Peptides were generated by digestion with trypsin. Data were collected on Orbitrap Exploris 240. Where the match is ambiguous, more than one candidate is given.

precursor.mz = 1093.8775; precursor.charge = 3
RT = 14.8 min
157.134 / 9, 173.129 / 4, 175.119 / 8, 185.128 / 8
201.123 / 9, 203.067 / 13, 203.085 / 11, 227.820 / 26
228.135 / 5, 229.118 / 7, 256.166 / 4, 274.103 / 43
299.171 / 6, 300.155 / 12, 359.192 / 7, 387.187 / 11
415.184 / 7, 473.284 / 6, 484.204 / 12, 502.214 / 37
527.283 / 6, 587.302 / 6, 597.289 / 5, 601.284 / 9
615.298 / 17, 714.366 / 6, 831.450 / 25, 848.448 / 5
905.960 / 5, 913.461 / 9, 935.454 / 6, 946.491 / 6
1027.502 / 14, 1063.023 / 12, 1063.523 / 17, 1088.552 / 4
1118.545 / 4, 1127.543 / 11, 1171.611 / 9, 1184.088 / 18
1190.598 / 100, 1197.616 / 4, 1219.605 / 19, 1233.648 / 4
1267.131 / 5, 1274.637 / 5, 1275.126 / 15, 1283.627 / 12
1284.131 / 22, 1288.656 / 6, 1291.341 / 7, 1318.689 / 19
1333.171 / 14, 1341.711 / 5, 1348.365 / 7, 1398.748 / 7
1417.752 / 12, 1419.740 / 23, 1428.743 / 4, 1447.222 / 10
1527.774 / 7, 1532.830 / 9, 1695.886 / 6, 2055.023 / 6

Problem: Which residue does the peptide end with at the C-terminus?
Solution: Residue: arginine (R).

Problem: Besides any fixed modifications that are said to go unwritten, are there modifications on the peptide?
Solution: Nope.

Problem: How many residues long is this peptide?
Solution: It has 30 residues.

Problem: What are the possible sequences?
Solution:
* SDAIDIVQALEAGADDYLTKPFDMQVLNAR (confidence 99%)

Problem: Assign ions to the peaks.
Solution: internal AI-CO = 157.134, y1 = 175.119, internal AI = 185.128, internal ID-CO = 201.123, b2 = 203.067, internal VQ = 228.135, internal ID = 229.118, b3 = 274.103, internal VQA = 299.171, internal DAI = 300.155, a4 = 359.192, b4 = 387.187, internal DAID = 415.184, y4 = 473.284, b5-H2O = 484.204, b5 = 502.214, a6 = 587.302, b6-H2O = 597.289, b6 = 615.298, b7 = 714.366, y7 = 831.450, y14²⁺ = 848.448, y15²⁺ = 905.960, b9 = 913.461, y18²⁺ = 1027.502, y19²⁺ = 1063.023, y19²⁺ M+1 = 1063.523, y20-H2O²⁺ = 1118.545, y20²⁺ = 1127.543, y21²⁺ = 1184.088, y10 = 1190.598, y22²⁺ = 1219.605, y23-H2O²⁺ = 1274.637, y23-NH3²⁺ = 1275.126, y11 = 1318.689, y24²⁺ = 1333.171, y12 = 1419.740, y26²⁺ = 1447.222, y13 = 1532.830, y14 = 1695.886

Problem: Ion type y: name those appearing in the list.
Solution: y1, y4, y7, y10, y11, y12, y13, y14, y15, y18, y19, y20, y21, y22, y24 and y26.

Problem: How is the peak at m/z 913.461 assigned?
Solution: At m/z 913.461: b9, corresponding to the first 9 residues (SDAIDIVQA), charge 1+.